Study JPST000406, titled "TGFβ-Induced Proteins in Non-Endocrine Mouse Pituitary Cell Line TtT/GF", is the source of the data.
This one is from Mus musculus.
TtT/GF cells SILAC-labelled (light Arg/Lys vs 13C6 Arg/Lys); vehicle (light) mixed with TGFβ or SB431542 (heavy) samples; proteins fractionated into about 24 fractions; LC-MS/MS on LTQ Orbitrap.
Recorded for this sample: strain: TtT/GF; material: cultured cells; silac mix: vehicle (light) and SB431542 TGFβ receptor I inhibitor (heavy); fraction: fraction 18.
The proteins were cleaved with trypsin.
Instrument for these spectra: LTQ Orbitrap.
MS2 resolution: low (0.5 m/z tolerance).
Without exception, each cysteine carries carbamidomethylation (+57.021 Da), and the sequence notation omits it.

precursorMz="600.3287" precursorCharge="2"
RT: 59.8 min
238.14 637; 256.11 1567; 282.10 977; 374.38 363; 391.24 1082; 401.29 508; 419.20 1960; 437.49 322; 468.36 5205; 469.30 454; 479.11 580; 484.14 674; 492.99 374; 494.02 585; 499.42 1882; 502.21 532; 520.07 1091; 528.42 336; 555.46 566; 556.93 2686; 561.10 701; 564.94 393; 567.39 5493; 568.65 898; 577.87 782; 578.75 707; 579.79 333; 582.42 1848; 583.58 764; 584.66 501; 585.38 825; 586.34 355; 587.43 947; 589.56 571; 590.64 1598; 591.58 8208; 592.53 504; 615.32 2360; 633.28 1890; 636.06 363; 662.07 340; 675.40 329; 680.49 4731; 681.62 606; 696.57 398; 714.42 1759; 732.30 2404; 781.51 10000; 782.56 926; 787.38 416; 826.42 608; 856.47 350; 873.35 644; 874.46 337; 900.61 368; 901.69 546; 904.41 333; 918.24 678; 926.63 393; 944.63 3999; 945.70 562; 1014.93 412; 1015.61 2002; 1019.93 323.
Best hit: SPAYTLVWTR(+6.02) 99%
Mods: a heavy SILAC label on R10
Error: -1.1 ppm
Share of listed intensity explained: 75%
Bonds covered: 8 of 9
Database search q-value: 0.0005
Organism: Mus musculus
Observed mass: 1198.643 Da
Assignments: 238.14: b(3)-H2O, 256.11: b(3), 282.10: y(2), 391.24: a(4) or y(6)(2+), 401.29: b(4)-H2O, 419.20: b(4), 468.36: y(3), 469.30: y(3) iso1, 499.42: y(8)-H2O(2+), 502.21: b(5)-H2O, 520.07: b(5), 556.93: y(9)(2+), 567.39: y(4), 591.58: parent-H2O(2+), 615.32: b(6)-H2O, 633.28: b(6), 680.49: y(5), 681.62: y(5) iso1, 714.42: b(7)-H2O, 732.30: b(7), 781.51: y(6), 782.56: y(6) iso1, 900.61: b(8)-H2O, 926.63: y(7)-H2O, 944.63: y(7), 945.70: y(7) iso1, 1015.61: y(8)